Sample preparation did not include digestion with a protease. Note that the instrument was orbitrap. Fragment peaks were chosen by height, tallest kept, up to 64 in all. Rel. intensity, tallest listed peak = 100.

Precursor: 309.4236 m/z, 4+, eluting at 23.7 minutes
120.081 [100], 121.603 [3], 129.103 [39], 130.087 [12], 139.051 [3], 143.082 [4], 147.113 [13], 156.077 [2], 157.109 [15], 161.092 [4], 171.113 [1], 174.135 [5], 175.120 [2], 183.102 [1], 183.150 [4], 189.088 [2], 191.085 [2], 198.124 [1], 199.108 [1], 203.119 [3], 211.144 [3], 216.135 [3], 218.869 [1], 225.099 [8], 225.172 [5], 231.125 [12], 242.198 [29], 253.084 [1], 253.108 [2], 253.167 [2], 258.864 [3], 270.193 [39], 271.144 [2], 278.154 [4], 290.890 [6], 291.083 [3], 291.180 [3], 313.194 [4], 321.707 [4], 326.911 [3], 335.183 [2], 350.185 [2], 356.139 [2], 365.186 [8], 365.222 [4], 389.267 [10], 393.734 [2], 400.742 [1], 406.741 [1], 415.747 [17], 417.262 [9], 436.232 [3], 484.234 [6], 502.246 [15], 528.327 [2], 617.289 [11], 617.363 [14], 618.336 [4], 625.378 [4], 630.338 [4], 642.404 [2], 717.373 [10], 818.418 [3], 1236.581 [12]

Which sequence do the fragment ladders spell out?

From precursor m/z 309.4236 and charge 4+, the neutral mass comes to 1233.665 Da.

y ions, from the C-terminus, starting at water plus a proton (19.018):
y1 147.113: +128.095 = K
y2 278.154: +131.041 = M
y3 365.186: +87.032 = S
y4 502.246: +137.060 = H
y5 630.338: +128.092 = K
y6 717.373: +87.035 = S
y7 818.418: +101.045 = T
From the last y ion up to MH+: 416.25 = an unresolved gap

b series read N-terminus first; origin at a proton (1.007):
b2 270.193: +269.186 = a gap that may be L/I + R (this step gives no order)
b3 417.262: +147.069 = F

From these steps alone: <gap 269.186>FTSKHSMK.

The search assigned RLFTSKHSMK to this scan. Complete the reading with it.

269.186: RL, 269.185 by calculation
Peptide mass: 1233.665 Da (calculated).

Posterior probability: 99%
Peak identities:
  120.08 immonium F
  129.10 y1-H2O+
  270.19 b2+
  242.20 a2+
  502.25 y4+
  147.11 y1+
  130.09 y1-NH3+
  717.37 y6+
  389.27 a3+
  417.26 b3+
  365.19 y3+
  225.10 HS internal
  484.23 y4-H2O+
  161.09 TS-CO internal
  278.15 y2+
  630.34 y5+
  818.42 y7+
  216.14 SK internal
  356.14 HSM internal
  253.17 b2-NH3+
  350.19 y6-H2O++
  189.09 TS internal
  198.12 SK-H2O internal